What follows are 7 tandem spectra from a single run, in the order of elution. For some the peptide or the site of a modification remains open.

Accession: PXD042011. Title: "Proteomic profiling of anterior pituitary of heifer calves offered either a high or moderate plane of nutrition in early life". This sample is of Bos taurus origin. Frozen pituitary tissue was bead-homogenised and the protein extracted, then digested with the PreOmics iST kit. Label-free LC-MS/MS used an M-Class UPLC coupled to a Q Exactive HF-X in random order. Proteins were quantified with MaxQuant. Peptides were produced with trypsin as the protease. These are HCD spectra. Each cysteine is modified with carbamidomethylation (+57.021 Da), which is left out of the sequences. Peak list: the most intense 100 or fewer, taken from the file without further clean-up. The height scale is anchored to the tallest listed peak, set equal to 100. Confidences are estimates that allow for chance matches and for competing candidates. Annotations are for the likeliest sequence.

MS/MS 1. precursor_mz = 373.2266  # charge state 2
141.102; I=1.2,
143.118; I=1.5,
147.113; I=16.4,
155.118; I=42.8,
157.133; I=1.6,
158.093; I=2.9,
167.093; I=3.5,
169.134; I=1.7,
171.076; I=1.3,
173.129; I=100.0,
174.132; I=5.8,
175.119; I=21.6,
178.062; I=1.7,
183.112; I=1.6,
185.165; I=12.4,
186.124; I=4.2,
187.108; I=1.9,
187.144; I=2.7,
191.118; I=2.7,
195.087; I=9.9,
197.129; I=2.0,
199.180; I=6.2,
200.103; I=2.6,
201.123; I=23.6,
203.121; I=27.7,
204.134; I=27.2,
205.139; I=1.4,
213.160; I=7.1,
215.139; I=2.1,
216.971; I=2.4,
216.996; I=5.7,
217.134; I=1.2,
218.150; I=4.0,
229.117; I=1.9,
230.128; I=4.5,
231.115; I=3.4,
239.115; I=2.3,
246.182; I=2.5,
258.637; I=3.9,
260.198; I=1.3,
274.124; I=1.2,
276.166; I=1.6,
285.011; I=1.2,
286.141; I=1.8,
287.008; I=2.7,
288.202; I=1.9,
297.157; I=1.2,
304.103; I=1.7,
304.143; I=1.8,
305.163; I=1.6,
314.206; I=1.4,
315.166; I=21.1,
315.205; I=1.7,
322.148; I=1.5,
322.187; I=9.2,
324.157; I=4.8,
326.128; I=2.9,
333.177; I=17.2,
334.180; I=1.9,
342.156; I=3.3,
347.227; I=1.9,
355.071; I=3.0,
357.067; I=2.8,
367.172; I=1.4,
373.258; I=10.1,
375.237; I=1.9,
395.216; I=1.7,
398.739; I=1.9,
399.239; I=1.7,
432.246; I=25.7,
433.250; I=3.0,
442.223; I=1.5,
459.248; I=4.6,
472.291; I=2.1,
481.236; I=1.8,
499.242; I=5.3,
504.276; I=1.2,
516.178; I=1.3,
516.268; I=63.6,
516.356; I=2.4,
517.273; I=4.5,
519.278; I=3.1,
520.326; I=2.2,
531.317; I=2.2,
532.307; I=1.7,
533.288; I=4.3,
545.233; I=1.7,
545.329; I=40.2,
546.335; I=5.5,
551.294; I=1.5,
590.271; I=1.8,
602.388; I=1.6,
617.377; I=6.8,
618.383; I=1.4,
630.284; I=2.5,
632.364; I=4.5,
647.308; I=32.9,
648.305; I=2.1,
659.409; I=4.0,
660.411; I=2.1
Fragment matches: y1 at 147.113 | y2 at 204.134 | y3 at 333.177 | y4 at 432.246 | y5 at 545.329 | b2 at 201.123 | b3 at 314.206 | y2-H2O at 186.124 | y2-NH3 at 187.108 | y3-H2O at 315.166 | b2-H2O at 183.112 | a2 at 173.129 | internal IV-CO at 185.165 | internal IV at 213.160 | internal VE at 229.117 | internal VEG at 286.141 | a2 M+1 at 174.132 | y2 M+1 at 205.139 | y3 M+1 at 334.180 | y4 M+1 at 433.250 | y5 M+1 at 546.335
Top hit: SLIVEGK, 65%

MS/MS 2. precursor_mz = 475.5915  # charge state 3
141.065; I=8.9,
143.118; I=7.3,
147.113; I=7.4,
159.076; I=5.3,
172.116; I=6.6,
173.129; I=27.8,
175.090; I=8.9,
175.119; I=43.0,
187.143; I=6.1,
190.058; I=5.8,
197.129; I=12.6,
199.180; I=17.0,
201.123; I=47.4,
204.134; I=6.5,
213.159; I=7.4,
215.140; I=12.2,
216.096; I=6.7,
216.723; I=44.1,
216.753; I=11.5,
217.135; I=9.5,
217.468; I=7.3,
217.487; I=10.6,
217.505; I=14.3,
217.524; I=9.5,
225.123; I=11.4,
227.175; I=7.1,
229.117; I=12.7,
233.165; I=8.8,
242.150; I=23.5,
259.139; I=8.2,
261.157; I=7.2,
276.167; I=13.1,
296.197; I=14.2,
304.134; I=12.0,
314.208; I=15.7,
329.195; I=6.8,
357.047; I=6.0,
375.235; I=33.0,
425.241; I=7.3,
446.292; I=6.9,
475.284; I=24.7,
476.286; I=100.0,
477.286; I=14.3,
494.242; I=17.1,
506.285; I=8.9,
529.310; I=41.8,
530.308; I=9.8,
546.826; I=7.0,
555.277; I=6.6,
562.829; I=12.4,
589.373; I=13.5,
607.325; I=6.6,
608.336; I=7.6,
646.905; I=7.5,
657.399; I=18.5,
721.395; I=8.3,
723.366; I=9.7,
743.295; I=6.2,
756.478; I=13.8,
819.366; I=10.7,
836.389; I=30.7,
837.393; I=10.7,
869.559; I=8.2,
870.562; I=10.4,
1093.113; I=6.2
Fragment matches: y1 at 175.119 | y2 at 276.167 | y3 at 375.235 | y5 at 589.373 | b4 at 494.242 | b5 at 607.325 | b7 at 836.389 | y2-NH3 at 259.139 | b7-NH3 at 819.366 | internal LTV-H2O at 296.197 | internal LTV at 314.208 | b7 M+1 at 837.393
Top hit: KMSFLNDLTVTR, 80%

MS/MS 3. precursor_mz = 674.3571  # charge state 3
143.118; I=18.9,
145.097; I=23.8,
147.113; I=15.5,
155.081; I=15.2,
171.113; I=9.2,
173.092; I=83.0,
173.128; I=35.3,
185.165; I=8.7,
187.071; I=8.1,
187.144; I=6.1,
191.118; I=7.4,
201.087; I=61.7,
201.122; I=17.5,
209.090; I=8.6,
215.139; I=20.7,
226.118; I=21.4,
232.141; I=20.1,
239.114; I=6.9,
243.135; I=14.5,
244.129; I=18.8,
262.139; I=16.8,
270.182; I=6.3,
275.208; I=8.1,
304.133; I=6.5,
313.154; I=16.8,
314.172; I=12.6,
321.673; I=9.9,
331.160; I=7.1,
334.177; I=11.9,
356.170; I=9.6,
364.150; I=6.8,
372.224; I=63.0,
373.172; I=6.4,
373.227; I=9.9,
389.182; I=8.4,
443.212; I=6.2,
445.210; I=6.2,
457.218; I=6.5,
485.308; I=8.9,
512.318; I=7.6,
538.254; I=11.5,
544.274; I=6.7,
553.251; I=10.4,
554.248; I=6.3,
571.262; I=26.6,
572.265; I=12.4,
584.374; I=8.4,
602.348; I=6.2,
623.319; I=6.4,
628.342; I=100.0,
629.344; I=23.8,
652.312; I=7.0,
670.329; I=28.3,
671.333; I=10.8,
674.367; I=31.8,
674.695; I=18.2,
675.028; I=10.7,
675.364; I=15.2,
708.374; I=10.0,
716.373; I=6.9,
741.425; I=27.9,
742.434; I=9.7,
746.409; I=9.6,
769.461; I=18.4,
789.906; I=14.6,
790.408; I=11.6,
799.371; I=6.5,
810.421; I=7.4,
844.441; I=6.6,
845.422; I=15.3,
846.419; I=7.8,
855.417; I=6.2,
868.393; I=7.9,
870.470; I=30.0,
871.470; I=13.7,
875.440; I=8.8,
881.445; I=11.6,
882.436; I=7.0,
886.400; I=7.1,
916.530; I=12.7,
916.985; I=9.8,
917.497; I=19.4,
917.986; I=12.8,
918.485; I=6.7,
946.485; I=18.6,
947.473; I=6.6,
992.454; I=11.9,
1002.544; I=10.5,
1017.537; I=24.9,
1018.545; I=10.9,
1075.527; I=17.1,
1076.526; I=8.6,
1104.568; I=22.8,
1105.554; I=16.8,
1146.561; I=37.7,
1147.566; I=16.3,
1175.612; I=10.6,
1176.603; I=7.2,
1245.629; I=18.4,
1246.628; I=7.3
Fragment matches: y1 at 147.113 | y4 at 372.224 | y5 at 485.308 | y6 at 584.374 | y8 at 769.461 | y9 at 916.530 | b4 at 512.318 | b6 at 716.373 | b7 at 845.422 | b8 at 992.454 | b9 at 1105.554 | y2-NH3 at 201.122 | b9-H2O++ at 544.274 | y4 M+1 at 373.227 | b7 M+1 at 846.419
Top hit: RLLEGM[Oxidation]EM[Oxidation]IFGQVIPGAK, 99%
PTMs: oxidation on M6 and oxidation on M8
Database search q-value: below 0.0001
Apparently also in the isolation window: AELEYGLVAEAEAEAAEKK (3+, m/z 674.34): b2 at 201.087 | y2 at 275.208 | b3 at 314.172 | b4 at 443.212 | y6 at 675.364 | y7 at 746.409 | b9 at 946.485 | b10 at 1075.527 | b11 at 1146.561 | y12 at 1245.629

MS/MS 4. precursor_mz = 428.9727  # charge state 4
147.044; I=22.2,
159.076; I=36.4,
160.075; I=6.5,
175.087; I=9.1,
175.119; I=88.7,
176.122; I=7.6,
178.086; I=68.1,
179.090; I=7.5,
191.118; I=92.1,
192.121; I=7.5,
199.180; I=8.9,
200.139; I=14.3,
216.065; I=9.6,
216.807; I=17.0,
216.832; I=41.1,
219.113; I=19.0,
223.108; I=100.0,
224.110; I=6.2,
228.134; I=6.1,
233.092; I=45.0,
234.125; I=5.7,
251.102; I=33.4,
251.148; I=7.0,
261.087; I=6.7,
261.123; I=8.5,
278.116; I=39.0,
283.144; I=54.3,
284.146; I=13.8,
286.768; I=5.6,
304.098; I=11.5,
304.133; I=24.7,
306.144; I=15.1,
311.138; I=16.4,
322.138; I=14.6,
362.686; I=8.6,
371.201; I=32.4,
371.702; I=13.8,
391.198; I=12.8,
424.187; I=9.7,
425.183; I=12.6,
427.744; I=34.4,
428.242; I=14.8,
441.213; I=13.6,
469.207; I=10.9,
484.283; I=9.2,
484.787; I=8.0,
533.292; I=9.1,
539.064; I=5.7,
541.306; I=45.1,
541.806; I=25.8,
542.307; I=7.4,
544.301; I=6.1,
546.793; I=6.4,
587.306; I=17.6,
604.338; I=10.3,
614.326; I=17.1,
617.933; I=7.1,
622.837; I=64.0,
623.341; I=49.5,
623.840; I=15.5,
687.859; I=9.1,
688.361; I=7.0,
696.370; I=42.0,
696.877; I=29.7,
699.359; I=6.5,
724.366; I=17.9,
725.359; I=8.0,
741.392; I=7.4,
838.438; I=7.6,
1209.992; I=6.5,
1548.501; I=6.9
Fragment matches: y1 at 175.119 | y4 at 604.338 | y5 at 741.392 | y5++ at 371.201 | y7++ at 484.283 | y8++ at 541.306 | y9++ at 622.837 | y10++ at 696.370 | b2 at 251.102 | b3 at 322.138 | b4 at 469.207 | y4-NH3 at 587.306 | y5-NH3 at 724.366 | y5-NH3++ at 362.686 | y9-NH3++ at 614.326 | y10-NH3++ at 687.859 | b2-H2O at 233.092 | b3-H2O at 304.133 | a2 at 223.108 | a4 at 441.213 | internal SA at 159.076 | internal AF-CO at 191.118 | internal NL-CO at 200.139 | internal AF at 219.113 | internal NL at 228.134 | internal LH at 251.148 | internal YN at 278.116 | internal FY-CO at 283.144 | internal SAF at 306.144 | internal FY at 311.138 | internal YNL at 391.198 | internal FYN at 425.183 | y1 M+1 at 176.122 | internal AF-CO M+1 at 192.121 | a2 M+1 at 224.110 | internal FY-CO M+1 at 284.146 | y5++ M+1 at 371.702 | y7++ M+1 at 484.787 | y8++ M+1 at 541.806 | y8++ M+2 at 542.307 | y9++ M+1 at 623.341 | y9++ M+2 at 623.840 | y10-NH3++ M+1 at 688.361 | y10++ M+1 at 696.877
Top hit: YSAFYNLLHCLRR, 99%
PTMs: only the fixed ones
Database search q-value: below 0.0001

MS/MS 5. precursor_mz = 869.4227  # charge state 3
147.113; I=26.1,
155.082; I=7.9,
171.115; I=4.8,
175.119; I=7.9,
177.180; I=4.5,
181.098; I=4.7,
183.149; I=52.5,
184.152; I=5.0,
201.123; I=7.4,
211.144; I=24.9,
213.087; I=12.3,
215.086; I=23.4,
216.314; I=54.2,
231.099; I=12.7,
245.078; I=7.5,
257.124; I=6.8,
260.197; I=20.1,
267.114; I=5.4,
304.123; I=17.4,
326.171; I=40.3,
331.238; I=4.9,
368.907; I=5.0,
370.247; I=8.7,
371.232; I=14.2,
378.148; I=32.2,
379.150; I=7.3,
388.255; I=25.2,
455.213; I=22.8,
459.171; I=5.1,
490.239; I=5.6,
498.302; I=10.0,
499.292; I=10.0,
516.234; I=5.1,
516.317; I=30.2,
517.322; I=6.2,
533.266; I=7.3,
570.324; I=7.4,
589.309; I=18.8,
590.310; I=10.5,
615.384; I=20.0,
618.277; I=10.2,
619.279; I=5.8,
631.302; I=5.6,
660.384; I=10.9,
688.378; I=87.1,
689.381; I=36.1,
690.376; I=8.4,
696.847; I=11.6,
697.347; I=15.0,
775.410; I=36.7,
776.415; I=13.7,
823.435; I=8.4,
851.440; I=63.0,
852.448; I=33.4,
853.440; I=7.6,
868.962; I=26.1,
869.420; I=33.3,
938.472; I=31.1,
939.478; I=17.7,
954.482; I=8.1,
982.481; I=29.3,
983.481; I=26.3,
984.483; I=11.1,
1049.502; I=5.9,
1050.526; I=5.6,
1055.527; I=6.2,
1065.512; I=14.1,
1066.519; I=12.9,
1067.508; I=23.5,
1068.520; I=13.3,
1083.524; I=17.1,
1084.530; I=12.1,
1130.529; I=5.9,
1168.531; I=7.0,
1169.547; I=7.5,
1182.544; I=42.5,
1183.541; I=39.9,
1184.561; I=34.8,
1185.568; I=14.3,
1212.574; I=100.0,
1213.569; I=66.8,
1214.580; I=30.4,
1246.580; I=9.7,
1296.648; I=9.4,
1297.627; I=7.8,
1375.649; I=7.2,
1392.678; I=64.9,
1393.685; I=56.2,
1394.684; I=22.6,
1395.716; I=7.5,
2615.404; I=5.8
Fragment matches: none made
Top hit: none found

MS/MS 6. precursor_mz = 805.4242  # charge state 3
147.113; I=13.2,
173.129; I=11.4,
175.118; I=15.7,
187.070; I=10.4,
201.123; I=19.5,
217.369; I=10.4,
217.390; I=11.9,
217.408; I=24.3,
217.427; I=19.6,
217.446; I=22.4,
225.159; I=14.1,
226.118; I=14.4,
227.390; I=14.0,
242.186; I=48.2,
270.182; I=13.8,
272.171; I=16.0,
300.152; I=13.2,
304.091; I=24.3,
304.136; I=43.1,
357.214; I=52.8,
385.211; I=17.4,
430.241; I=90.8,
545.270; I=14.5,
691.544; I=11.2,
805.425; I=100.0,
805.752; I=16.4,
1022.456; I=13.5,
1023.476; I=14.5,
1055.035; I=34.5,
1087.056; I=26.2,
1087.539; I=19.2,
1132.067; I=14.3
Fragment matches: y1 at 175.118 | y2 at 272.171 | y4 at 430.241 | y5 at 545.270 | y19++ at 1087.056 | b2 at 242.186 | b3 at 357.214 | b2-NH3 at 225.159 | precursor+++ at 805.425 | internal EG at 187.070 | precursor+++ M+1 at 805.752
Top hit: LKDLEEGILALM[Oxidation]RELEDGTPR, 90%
PTMs: oxidation on M12
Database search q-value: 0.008

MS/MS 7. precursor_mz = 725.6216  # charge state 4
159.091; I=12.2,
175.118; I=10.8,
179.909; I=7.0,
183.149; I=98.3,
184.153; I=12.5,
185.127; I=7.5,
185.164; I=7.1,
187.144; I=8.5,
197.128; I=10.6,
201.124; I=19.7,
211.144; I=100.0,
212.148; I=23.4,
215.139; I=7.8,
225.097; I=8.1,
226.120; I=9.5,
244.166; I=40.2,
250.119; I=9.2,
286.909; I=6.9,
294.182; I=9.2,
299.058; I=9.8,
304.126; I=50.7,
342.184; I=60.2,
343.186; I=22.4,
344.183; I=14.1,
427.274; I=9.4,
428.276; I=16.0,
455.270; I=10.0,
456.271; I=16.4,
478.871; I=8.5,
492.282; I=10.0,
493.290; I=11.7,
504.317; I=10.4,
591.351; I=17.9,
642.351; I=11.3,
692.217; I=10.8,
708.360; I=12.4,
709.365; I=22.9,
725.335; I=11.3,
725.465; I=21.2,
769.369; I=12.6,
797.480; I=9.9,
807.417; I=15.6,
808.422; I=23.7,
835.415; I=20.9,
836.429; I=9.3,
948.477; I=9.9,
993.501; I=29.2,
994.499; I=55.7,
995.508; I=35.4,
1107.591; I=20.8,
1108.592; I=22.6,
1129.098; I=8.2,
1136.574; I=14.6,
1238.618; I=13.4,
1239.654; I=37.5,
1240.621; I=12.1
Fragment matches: y2 at 294.182 | y4 at 504.317 | y5 at 591.351 | y7 at 835.415 | y10 at 1136.574 | b12++ at 769.369 | immonium W at 159.091
Top hit: WDYHTTHINQLQLLSTIDESPIFK, 90%
PTMs: none
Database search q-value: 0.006